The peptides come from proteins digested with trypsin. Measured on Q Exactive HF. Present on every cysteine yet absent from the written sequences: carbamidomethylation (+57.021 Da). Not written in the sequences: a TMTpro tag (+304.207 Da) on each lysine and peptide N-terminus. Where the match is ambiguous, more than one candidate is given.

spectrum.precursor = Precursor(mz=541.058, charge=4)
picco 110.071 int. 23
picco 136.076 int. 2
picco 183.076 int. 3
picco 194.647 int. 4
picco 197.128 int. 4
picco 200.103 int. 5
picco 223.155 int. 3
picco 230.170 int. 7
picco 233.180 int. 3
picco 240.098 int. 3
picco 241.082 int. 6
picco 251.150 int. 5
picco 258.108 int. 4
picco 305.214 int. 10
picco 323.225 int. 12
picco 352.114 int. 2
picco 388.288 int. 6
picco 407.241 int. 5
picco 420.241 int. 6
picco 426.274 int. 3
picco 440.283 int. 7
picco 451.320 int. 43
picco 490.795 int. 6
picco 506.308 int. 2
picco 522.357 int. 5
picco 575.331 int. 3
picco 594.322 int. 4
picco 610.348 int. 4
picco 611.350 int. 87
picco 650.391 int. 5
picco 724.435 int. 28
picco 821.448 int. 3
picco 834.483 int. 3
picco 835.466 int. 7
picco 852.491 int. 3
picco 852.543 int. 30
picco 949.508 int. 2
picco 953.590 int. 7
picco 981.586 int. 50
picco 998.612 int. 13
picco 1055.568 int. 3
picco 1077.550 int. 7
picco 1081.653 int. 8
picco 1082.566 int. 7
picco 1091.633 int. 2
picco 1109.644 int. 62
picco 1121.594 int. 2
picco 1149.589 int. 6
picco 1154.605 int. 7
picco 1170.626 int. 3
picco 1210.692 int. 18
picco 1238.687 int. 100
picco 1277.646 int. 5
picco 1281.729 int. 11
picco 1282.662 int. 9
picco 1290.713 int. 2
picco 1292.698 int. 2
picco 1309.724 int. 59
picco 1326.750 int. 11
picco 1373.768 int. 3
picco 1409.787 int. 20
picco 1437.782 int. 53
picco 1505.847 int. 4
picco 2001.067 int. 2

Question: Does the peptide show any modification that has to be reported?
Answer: Yes. Mods: deamidation on N1.

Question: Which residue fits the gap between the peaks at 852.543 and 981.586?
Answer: A gap of 129.043 fits glutamate (E), residue mass 129.043.

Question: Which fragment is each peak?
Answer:
451.320: y1 +K
611.350: y2 +C
724.435: y3 +I
852.491: y4 +Q
420.241: b1 +N(deam)
852.543: b2 +K
981.586: b3 +E
1109.644: b4 +Q
1238.687: b5 +E
1309.724: b6 +A
1437.782: b7 +Q
594.322: y2-NH3
834.483: y4-H2O
835.466: y4-NH3
1091.633: b4-H2O
1292.698: b6-NH3
953.590: a3
1081.653: a4
1210.692: a5
1281.729: a6
1409.787: a7
200.103: internal AQ
240.098: internal EQ-H2O
258.108: internal EQ
305.214: intact tag

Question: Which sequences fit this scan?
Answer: N(deam)KEQEAQICK
Conf.: 99%

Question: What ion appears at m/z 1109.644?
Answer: m/z 1109.644 represents b4, namely the first 4 residues (NKEQ), charge 1+.